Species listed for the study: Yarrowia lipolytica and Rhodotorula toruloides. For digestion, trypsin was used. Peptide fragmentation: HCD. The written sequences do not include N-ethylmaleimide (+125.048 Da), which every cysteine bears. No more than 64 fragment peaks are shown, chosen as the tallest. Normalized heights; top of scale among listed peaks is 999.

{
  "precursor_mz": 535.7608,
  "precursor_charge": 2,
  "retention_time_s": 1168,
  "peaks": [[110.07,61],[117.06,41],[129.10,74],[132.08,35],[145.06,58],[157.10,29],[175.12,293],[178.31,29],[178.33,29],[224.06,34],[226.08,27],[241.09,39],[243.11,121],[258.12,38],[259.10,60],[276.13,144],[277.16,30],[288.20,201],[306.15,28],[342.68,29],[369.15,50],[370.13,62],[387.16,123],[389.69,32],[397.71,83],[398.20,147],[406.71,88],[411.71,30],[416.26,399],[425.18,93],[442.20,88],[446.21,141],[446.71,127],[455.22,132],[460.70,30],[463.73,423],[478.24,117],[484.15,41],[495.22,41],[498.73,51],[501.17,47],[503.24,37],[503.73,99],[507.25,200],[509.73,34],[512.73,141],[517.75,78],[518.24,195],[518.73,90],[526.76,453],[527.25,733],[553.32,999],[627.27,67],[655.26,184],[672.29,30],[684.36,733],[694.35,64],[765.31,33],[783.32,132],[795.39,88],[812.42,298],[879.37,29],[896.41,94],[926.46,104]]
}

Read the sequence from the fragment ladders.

The precursor ion at m/z 535.7608 carries charge 2+, so its neutral mass is 1069.507 Da.

y series from the C-terminal end, starting value H2O + H+ (19.018):
y1 175.12: +156.10 = R
y2 288.20: +113.08 = L/I
y3 416.26: +128.06 = Q
y4 553.32: +137.06 = H
y5 684.36: +131.04 = M
y6 812.42: +128.06 = Q
y7 926.46: +114.04 = N
Interval from the last y ion to the full peptide (MH+): 144.05 = a gap (could be G + S, in either order)

b-ion ladder, read starting at the N-terminus, from a single proton (1.007):
b2 145.06: +144.05 = a gap (could be G + S, in either order)
b3 259.10: +114.04 = N
b4 387.16: +128.06 = Q
b6 655.26: +268.10 = a gap (could be H + M, in either order)
b7 783.32: +128.06 = Q
MH+ less water exceeds the last b ion by 269.18, corresponding to a gap (could be L/I + R, in either order)

So far the sequence reads [144.05]NQMHQLR, with masses in place of the unread parts. Any L could be I.

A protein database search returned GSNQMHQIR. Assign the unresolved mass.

GS accounts for the 144.05 gap (calc. 144.053).
Whole peptide: calculated 1069.509 Da, measured 1069.507.

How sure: 99%
Assigned peaks:
mz,ion
175.12,y1
288.20,y2
416.26,y3
553.32,y4
277.16,y4(2+)
684.36,y5
342.68,y5(2+)
812.42,y6
406.71,y6(2+)
926.46,y7
463.73,y7(2+)
507.25,y8(2+)
145.06,b2
259.10,b3
387.16,b4
655.26,b6
783.32,b7
795.39,y6-NH3
398.20,y6-NH3(2+)
455.22,y7-NH3(2+)
498.73,y8-NH3(2+)
241.09,b3-H2O
369.15,b4-H2O
370.13,b4-NH3
501.17,b5-NH3
765.31,b7-H2O
879.37,b8-NH3
117.06,a2
627.27,a6
526.76,prec-H2O(2+)
527.25,prec-NH3(2+)
243.11,internal-NQ
110.07,imm. H